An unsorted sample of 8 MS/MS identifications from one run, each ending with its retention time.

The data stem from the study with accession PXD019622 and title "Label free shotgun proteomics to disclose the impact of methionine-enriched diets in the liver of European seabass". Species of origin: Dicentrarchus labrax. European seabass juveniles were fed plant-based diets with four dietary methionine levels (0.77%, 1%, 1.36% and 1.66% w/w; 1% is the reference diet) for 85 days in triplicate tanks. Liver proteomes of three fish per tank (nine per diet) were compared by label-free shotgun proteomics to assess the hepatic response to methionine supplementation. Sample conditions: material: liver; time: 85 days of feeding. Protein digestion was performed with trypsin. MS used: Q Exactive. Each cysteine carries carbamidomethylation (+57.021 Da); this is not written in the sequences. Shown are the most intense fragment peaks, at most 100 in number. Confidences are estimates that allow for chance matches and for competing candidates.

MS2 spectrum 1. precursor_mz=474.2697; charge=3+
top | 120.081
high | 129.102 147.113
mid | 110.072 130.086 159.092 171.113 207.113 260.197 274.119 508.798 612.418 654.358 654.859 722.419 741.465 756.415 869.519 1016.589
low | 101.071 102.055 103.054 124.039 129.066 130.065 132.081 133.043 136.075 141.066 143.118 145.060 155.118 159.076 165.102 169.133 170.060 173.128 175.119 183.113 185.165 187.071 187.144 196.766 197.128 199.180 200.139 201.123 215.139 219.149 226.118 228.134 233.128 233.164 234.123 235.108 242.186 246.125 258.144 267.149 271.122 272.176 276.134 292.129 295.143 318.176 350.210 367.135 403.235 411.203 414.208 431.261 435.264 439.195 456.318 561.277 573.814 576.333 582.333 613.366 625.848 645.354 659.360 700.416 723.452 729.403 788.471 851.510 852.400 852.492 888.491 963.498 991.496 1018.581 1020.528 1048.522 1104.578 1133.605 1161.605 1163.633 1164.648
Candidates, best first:
#1 IGSFFQERPVLK (almost certain)
Explained peaks: 101.071 (immonium Q), 102.055 (immonium E), 120.081 (immonium F), 129.102 (y1-H2O), 130.086 (y1-NH3), 143.118 (a2), 145.060 (internal-GS), 147.113 (y1), 169.133 (internal-PV-CO), 171.113 (b2), 197.128 (internal-PV), 207.113 (internal-SF-CO), 235.108 (internal-SF), 242.186 (y2-H2O), 258.144 (b3), 260.197 (y2), 267.149 (internal-FF-CO), 274.119 (internal-GSF-H2O), 276.134 (internal-FQ), 292.129 (internal-GSF), 295.143 (internal-FF), 414.208 (internal-QER), 435.264 (y7++), 439.195 (internal-GSFF), 456.318 (y4), 508.798 (y8++), 561.277 (internal-FQER), 573.814 (y9-NH3++), 582.333 (y9++), 612.418 (y5), 625.848 (y10++), 645.354 (y11-H2O++), 654.358 (y11++), 654.859 (y11++ iso1), 723.452 (y6-H2O), 741.465 (y6), 851.510 (y7-H2O), 852.492 (y7-NH3), 869.519 (y7), 1016.589 (y8), 1133.605 (a10), 1161.605 (b10)
Recorded at 69.6 min

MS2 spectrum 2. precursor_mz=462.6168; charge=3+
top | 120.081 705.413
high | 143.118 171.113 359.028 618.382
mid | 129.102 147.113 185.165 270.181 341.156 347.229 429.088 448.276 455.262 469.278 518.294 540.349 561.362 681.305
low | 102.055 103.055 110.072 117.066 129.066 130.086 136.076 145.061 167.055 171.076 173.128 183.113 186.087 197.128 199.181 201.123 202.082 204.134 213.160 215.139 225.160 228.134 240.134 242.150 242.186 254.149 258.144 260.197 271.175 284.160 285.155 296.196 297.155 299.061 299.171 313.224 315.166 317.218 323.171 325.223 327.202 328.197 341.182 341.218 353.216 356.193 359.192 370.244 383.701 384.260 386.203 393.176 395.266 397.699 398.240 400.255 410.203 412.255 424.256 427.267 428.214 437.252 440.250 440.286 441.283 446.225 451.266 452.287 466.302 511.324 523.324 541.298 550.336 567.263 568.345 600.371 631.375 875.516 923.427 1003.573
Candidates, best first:
#1 VAVIGAGISGLTSIK (almost certain)
Explained peaks: 129.102 (y1-H2O), 130.086 (y1-NH3), 143.118 (a2), 147.113 (y1), 171.113 (b2), 186.087 (internal-GAG), 240.134 (internal-GIS-H2O), 242.150 (internal-IGA), 242.186 (a3), 258.144 (internal-GIS), 260.197 (y2), 270.181 (b3), 299.171 (internal-IGAG), 315.166 (internal-GISG), 341.218 (internal-AVIG), 347.229 (y3), 359.192 (internal-SGLT), 440.286 (b5), 448.276 (y4), 511.324 (b6), 540.349 (a7), 550.336 (b7-H2O), 561.362 (y5), 568.345 (b7), 600.371 (y6-H2O), 618.382 (y6), 705.413 (y7), 875.516 (y9), 1003.573 (y11)
Recorded at 101.0 min

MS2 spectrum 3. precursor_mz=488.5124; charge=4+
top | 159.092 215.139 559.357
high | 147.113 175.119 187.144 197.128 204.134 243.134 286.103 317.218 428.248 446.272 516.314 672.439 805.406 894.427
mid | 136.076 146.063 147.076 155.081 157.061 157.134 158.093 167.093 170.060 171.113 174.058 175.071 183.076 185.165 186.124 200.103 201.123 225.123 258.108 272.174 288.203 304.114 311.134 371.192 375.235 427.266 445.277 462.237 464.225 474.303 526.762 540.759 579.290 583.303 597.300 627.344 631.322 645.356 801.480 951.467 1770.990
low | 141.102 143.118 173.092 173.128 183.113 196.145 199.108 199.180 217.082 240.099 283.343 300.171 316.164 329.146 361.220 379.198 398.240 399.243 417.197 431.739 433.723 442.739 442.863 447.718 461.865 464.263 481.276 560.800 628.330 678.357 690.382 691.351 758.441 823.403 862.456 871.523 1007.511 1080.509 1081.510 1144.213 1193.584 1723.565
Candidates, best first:
#1 LEQEKEHWLLEAQLGK (almost certain)
Explained peaks: 147.113 (y1), 159.092 (immonium W), 186.124 (y2-H2O), 204.134 (y2), 215.139 (a2), 225.123 (b2-H2O), 243.134 (b2), 311.134 (internal-EAQ-H2O), 317.218 (y3), 329.146 (internal-EAQ), 371.192 (b3), 427.266 (y4-H2O), 428.248 (y4-NH3), 445.277 (y4), 447.718 (b7++), 516.314 (y5), 540.759 (b8++), 583.303 (b14+++), 597.300 (b9++), 627.344 (y6-H2O), 628.330 (b5), 645.356 (y6), 758.441 (y7), 871.523 (y8), 894.427 (b7), 1080.509 (b8), 1081.510 (b8 iso1), 1193.584 (b9)
Recorded at 67.1 min

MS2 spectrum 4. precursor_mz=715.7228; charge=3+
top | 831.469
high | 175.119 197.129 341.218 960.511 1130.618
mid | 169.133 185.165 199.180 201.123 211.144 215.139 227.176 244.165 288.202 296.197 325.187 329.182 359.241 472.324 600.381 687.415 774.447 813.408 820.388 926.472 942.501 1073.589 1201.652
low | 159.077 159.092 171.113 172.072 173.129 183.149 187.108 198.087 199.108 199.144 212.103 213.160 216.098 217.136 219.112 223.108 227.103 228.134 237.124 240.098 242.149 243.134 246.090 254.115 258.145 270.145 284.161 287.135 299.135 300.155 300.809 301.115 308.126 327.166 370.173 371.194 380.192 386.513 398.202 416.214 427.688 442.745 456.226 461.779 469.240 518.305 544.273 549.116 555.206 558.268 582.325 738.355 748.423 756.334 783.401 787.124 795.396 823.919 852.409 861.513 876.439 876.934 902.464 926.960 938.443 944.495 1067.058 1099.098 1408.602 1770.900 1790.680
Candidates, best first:
#1 ASGATVLSGSIAGLEGSSQLALR (almost certain)
Explained peaks: 159.077 (b2), 175.119 (y1), 198.087 (b3-H2O), 216.098 (b3), 242.149 (internal-IAG), 258.145 (internal-LSG), 287.135 (b4), 288.202 (y2), 300.155 (internal-GLE), 329.182 (internal-SQL), 359.241 (y3), 370.173 (b5-H2O), 371.194 (internal-AGLE), 416.214 (internal-SSQL), 469.240 (b6-H2O), 472.324 (y4), 582.325 (b7-H2O), 600.381 (y5), 687.415 (y6), 774.447 (y7), 813.408 (b10-H2O), 831.469 (y8), 942.501 (y9-H2O), 960.511 (y9), 1073.589 (y10), 1130.618 (y11), 1201.652 (y12)
Recorded at 119.3 min

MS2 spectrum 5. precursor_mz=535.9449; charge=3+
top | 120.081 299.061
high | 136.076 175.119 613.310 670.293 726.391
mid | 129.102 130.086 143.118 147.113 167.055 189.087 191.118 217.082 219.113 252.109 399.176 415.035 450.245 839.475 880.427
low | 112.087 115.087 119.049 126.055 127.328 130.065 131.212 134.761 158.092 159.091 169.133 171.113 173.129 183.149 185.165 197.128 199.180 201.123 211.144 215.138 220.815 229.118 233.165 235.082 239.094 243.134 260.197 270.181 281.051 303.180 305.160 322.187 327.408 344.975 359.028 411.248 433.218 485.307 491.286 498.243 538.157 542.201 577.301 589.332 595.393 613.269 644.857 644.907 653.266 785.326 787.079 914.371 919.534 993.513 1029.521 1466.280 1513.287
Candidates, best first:
#1 NHFVDGPLLYQFR (almost certain)
Explained peaks: 112.087 (immonium R-NH3), 120.081 (immonium F), 136.076 (immonium Y), 158.092 (y1-NH3), 175.119 (y1), 183.149 (internal-PL-CO), 211.144 (internal-PL), 235.082 (b2-NH3), 252.109 (b2), 305.160 (y2-NH3), 322.187 (y2), 399.176 (b3), 433.218 (y3-NH3), 450.245 (y3), 498.243 (b4), 613.269 (b5), 613.310 (y4), 653.266 (b6-NH3), 670.293 (b6), 726.391 (y5), 839.475 (y6), 880.427 (b8), 993.513 (b9)
Recorded at 94.0 min

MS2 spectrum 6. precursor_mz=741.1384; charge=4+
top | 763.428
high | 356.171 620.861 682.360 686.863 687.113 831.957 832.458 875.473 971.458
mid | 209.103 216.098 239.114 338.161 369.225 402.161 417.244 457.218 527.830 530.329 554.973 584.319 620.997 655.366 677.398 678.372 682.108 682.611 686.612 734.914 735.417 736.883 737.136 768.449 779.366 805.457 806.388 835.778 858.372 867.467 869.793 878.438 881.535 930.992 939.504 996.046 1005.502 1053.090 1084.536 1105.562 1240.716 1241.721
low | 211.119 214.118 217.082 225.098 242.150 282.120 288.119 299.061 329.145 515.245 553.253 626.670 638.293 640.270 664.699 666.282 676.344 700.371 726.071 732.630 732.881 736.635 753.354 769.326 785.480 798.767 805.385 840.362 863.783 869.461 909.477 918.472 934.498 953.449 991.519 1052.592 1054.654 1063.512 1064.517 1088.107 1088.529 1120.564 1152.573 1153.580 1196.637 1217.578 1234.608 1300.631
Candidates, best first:
#1 FAHTNSEALLQSHGIDGEGVILFRPPR (almost certain)
Explained peaks: 209.103 (internal-AH), 211.119 (internal-HT-CO), 216.098 (internal-TN), 217.082 (internal-SE), 225.098 (internal-SH), 239.114 (internal-HT), 242.150 (internal-LQ), 282.120 (internal-SHG), 288.119 (internal-SEA), 338.161 (b3-H2O), 356.171 (b3), 369.225 (y3), 402.161 (internal-NSEA), 457.218 (b4), 527.830 (y9++), 553.253 (b5-H2O), 554.973 (y15+++), 620.861 (y11++), 626.670 (y17+++), 655.366 (y5-NH3), 678.372 (y12++), 686.612 (y25++++), 686.863 (y25++++ iso1), 687.113 (y25++++ iso2), 734.914 (y13++), 735.417 (y13++ iso1), 736.635 (parent-H2O++++), 736.883 (parent-NH3++++), 737.136 (parent-NH3++++ iso1), 763.428 (y14++), 768.449 (y6-NH3), 769.326 (b7-H2O), 785.480 (y6), 831.957 (y15++), 832.458 (y15++ iso1), 835.778 (y23+++), 840.362 (b8-H2O), 858.372 (b8), 869.461 (y24+++), 869.793 (y24+++ iso1), 875.473 (y16++), 881.535 (y7-NH3), 930.992 (y17-NH3++), 939.504 (y17++), 953.449 (b9-H2O), 971.458 (b9), 996.046 (y18++), 1052.592 (y19++), 1053.090 (y19++ iso1), 1054.654 (y9), 1084.536 (b10), 1088.107 (y20++), 1240.716 (y11), 1241.721 (y11 iso1)
Recorded at 92.0 min

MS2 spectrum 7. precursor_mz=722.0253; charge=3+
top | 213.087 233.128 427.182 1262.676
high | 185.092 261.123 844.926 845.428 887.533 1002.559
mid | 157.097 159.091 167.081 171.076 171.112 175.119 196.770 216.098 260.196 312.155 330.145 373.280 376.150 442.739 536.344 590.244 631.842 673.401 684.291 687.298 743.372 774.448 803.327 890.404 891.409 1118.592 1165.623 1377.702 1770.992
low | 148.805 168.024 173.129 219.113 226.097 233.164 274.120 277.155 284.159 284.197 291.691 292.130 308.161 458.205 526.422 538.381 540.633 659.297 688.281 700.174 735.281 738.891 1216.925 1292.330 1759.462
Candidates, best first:
#1 GASPYPDVDPYDITHYLLK (almost certain)
Explained peaks: 216.098 (b3), 260.196 (y2), 312.155 (internal-PDV), 373.280 (y3), 376.150 (internal-YPD), 427.182 (internal-PDVD), 458.205 (b5-H2O), 536.344 (y4), 631.842 (y10++), 673.401 (y5), 687.298 (internal-PYPDVD), 738.891 (y12++), 774.448 (y6), 844.926 (y14++), 845.428 (y14++ iso1), 887.533 (y7), 1002.559 (y8), 1165.623 (y9), 1262.676 (y10), 1377.702 (y11)
Recorded at 134.1 min

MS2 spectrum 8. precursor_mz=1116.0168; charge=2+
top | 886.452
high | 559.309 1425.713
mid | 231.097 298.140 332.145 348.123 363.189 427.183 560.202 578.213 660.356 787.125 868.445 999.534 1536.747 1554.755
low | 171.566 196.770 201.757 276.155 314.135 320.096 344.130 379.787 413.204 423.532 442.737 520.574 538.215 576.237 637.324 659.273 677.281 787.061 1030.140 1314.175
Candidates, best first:
#1 TETMDVEPAEEIPETPVSEK (almost certain)
Explained peaks: 231.097 (b2), 276.155 (y2), 298.140 (internal-EPA), 314.135 (b3-H2O), 332.145 (b3), 348.123 (internal-TMD), 363.189 (y3), 413.204 (internal-PVSE), 427.183 (internal-EPAE), 559.309 (y5), 560.202 (b5-H2O), 578.213 (b5), 637.324 (internal-PAEEIP), 659.273 (b6-H2O), 660.356 (y6), 677.281 (b6), 868.445 (y8-H2O), 886.452 (y8), 999.534 (y9), 1425.713 (y13), 1536.747 (y14-H2O), 1554.755 (y14)
Recorded at 86.1 min